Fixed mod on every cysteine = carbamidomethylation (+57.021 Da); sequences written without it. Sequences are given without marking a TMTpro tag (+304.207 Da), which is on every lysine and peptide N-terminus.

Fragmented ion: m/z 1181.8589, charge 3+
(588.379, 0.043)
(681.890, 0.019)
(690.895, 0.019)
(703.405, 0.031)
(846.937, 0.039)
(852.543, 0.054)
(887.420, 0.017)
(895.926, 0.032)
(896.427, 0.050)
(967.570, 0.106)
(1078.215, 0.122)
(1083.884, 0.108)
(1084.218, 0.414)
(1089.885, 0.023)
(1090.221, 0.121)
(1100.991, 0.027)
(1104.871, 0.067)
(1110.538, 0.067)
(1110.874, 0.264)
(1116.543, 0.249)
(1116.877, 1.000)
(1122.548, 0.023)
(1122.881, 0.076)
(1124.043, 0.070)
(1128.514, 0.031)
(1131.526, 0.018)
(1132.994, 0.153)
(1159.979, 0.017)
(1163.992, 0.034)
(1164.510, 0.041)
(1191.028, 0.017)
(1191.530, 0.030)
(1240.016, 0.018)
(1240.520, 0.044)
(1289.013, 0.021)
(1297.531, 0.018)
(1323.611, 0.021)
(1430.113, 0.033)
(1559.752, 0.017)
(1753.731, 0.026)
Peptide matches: {"KDDS[Phospho]HS[Phospho]AEDS[Phospho]EDEKDDHK": "fair"}
Fragment ions: {"588.38": "y2", "703.41": "y3", "846.94": "y9-H3PO4^2", "852.54": "b2", "887.42": "y9-NH3^2", "895.93": "y9^2", "896.43": "y9^2+i", "967.57": "b3", "1240.02": "y15-H3PO4^2", "1240.52": "y15-H3PO4^2+i", "1289.01": "y15^2", "1297.53": "y16-H3PO4^2", "1753.73": "b9"}

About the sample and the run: Sample from Mus musculus. Experimental condition: material: bone marrow-derived macrophages. Proteolytic enzyme: trypsin. Instrument: Orbitrap Eclipse, CID.